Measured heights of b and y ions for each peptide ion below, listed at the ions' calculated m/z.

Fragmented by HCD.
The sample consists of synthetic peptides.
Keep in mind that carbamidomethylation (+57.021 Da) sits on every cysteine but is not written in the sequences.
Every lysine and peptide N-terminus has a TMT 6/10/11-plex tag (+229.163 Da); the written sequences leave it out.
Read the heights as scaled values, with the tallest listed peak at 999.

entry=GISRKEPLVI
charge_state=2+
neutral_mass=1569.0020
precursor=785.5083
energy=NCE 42
(132.102, 80) y1
(231.170, 180) y2
(287.192, 330) b1
(400.276, 300) b2
(487.308, 250) b3
(500.837, 120) b5++
(542.358, 140) y7++
(565.358, 999) b6++
(613.885, 330) b7++
(643.409, 350) b4
(670.427, 749) b8++
(719.961, 250) b9++
(1283.825, 130) y9

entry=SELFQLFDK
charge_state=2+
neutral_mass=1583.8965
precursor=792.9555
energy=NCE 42
(317.202, 330) b1
(376.276, 999) y1
(446.245, 879) b2
(491.303, 170) y2
(559.329, 430) b3
(638.371, 180) y3
(706.397, 270) b4
(751.455, 120) y4
(834.456, 310) b5
(879.514, 50) y5
(947.540, 90) b6
(1026.582, 50) y6
(1094.608, 20) b7
(1139.666, 20) y7
(1209.635, 40) b8

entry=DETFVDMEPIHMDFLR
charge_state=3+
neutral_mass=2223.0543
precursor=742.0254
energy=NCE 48
(175.119, 629) y1
(288.203, 50) y2
(345.197, 390) b1
(409.703, 150) y6++
(435.271, 639) y3
(474.240, 629) b2
(550.298, 240) y4
(575.287, 999) b3
(681.339, 330) y5
(722.356, 819) b4
(818.398, 230) y6
(821.424, 200) b5
(931.482, 70) y7
(936.451, 769) b6
(1028.535, 130) y8
(1067.492, 50) b7

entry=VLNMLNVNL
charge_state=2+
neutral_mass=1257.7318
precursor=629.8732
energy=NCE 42
(132.102, 30) y1
(246.145, 90) y2
(329.239, 230) b1
(442.323, 210) b2
(556.366, 999) b3
(687.406, 829) b4
(800.490, 270) b5
(914.533, 240) b6
(1013.602, 10) b7

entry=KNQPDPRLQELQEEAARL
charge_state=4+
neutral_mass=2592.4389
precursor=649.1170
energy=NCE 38
(294.218, 10) b1++
(351.239, 30) b2++
(415.268, 100) b3++
(430.277, 30) y4
(521.308, 999) b5++
(559.320, 30) y5
(636.035, 10) b12+++
(679.049, 10) b13+++
(688.362, 20) y6
(769.422, 20) b16+++
(776.926, 569) y13++
(816.421, 20) y7
(929.505, 20) y8
(1186.606, 10) y10
(1299.690, 10) y11

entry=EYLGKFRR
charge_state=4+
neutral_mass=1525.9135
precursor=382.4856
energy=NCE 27
(175.119, 379) y1
(331.220, 103) y2
(359.213, 517) b1
(390.243, 448) y7+++
(418.277, 310) y4++
(446.788, 276) y5++
(451.608, 620) b7+++
(503.330, 103) y6++
(522.276, 999) b2
(525.323, 103) b5++
(598.858, 103) b6++

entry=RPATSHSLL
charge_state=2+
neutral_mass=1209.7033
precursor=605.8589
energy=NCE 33
(245.186, 30) y2
(332.218, 20) y3
(371.724, 50) b5++
(386.271, 100) b1
(440.254, 440) b6++
(469.277, 90) y4
(483.770, 999) b7++
(540.312, 629) b8++
(554.361, 20) b3
(556.309, 20) y5
(655.409, 20) b4
(742.441, 60) b5
(825.446, 60) y8
(879.500, 80) b6
(966.532, 30) b7

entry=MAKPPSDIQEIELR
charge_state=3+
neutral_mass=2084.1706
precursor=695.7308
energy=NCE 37
(175.119, 340) y1
(288.203, 609) y2
(361.211, 200) b1
(395.257, 480) b3++
(417.246, 40) y3
(432.248, 190) b2
(443.783, 50) b4++
(530.330, 160) y4
(535.825, 70) b6++
(593.339, 999) b7++
(600.317, 20) y10++
(648.843, 130) y11++
(649.881, 200) b8++
(659.372, 70) y5
(713.910, 340) b9++
(778.431, 649) b10++
(787.431, 90) y6
(789.506, 150) b3
(827.472, 70) y12++
(834.973, 130) b11++
(862.991, 120) y13++
(899.495, 200) b12++
(900.515, 500) y7
(956.037, 70) b13++
(1015.542, 70) y8
(1102.574, 60) y9
(1185.670, 20) b7
(1199.627, 170) y10
(1296.679, 599) y11

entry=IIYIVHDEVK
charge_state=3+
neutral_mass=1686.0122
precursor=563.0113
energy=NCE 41
(343.254, 300) b1
(376.276, 340) y1
(428.740, 110) y5++
(456.338, 559) b2
(475.344, 220) y2
(484.810, 10) b6++
(542.324, 60) b7++
(604.387, 280) y3
(606.845, 20) b8++
(619.402, 999) b3
(719.414, 420) y4
(732.486, 509) b4
(831.554, 190) b5
(856.473, 130) y5
(955.541, 30) y6

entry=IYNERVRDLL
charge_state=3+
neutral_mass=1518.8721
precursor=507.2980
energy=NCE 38
(132.102, 625) y1
(245.186, 250) y2
(343.254, 999) b1
(386.245, 416) y6++
(450.767, 208) y7++
(453.256, 458) b5++
(502.790, 125) b6++
(506.318, 666) b2
(516.314, 250) y4
(580.841, 83) b7++
(589.320, 416) y9++
(615.382, 500) y5
(620.361, 541) b3
(749.403, 250) b4

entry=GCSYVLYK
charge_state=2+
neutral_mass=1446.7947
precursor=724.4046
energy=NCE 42
(287.192, 280) b1
(376.276, 649) y1
(447.222, 300) b2
(534.254, 619) b3
(539.339, 509) y2
(652.423, 360) y3
(697.318, 999) b4
(751.492, 130) y4
(796.386, 659) b5
(909.470, 280) b6
(914.555, 40) y5
(1001.587, 30) y6
(1072.533, 50) b7
(1161.618, 10) y7

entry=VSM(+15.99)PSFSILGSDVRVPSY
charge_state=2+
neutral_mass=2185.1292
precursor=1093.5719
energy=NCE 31
(329.239, 276) b1
(366.166, 103) y3
(416.271, 207) b2
(563.306, 172) b3
(621.336, 34) y5
(720.404, 999) y6
(861.458, 103) b14++
(910.993, 34) b15++
(979.484, 103) y9
(981.491, 34) b7
(1003.035, 69) b17++
(1092.568, 69) y10
(1094.575, 103) b8
(1292.684, 34) y12
(1466.740, 69) b12
(1623.838, 69) y15

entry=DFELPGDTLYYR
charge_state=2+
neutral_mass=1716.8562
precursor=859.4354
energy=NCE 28
(175.119, 260) y1
(338.182, 50) y2
(345.197, 440) b1
(492.266, 160) b2
(492.743, 10) y8++
(501.246, 40) y3
(614.330, 20) y4
(621.308, 519) b3
(715.377, 999) y5
(734.392, 719) b4
(830.404, 20) y6
(831.445, 40) b5
(887.426, 30) y7
(888.466, 30) b6
(984.479, 460) y8
(1003.493, 470) b7
(1097.563, 170) y9
(1104.541, 40) b8
(1217.625, 70) b9
(1226.605, 50) y10
(1373.674, 80) y11
(1380.688, 40) b10
(1543.752, 20) b11